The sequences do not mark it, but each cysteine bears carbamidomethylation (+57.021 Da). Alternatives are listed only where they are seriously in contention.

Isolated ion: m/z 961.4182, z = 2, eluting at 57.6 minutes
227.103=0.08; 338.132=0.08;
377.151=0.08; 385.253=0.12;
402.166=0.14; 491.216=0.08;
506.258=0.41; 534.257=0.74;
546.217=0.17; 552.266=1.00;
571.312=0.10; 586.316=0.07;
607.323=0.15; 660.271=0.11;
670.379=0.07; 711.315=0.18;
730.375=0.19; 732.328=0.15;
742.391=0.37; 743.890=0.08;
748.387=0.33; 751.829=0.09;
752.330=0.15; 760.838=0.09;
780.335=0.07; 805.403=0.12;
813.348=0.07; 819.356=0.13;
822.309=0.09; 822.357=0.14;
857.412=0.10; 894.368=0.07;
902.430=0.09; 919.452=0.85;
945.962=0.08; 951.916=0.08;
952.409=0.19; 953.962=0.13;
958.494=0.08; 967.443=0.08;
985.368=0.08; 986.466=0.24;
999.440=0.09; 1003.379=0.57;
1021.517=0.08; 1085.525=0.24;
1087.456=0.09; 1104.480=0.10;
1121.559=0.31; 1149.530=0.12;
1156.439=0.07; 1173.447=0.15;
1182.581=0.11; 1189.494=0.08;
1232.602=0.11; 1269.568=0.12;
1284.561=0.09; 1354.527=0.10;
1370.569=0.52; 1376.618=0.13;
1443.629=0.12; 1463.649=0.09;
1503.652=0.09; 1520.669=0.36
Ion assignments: 402.166 = y3 +YGY, 546.217 = y5 +SG, 1003.379 = y9, 1370.569 = y13, 227.103 = b2 +EP, 552.266 = b5 +EPV, 748.387 = b7 +PV, 805.403 = b8 +G, 919.452 = b9 +N, 1376.618 = b13, 1463.649 = b14 +S, 1520.669 = b15 +G, 985.368 = y9-H2O, 1156.439 = y11-H2O, 338.132 = b3-H2O, 534.257 = b5-H2O, 730.375 = b7-H2O, 902.430 = b9-NH3, 1503.652 = b15-NH3, 952.409 = p-H2O²⁺
Best candidate: EPEPVPVGNPMDNSGYGY (prob. 99%)
Elemental formula: C84H120N20O30S | Calculated monoisotopic mass: 1920.8200 Da | Explained intensity: 51% | Cleavages seen: 8 of 17 | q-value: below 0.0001 | From protein: Chaperonin 60 subunit beta 1, chloroplastic (CPN60B1, P21240) | Location: 583-600 | Neutral mass: 1920.822 Da | Order not fixed by the main ion series: E1-P2, E3-V5, P6-V7, P10-N13, Y16-Y18

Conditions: The sample is from Arabidopsis thaliana. The proteins underwent trypsin digestion. Recorded on maXis.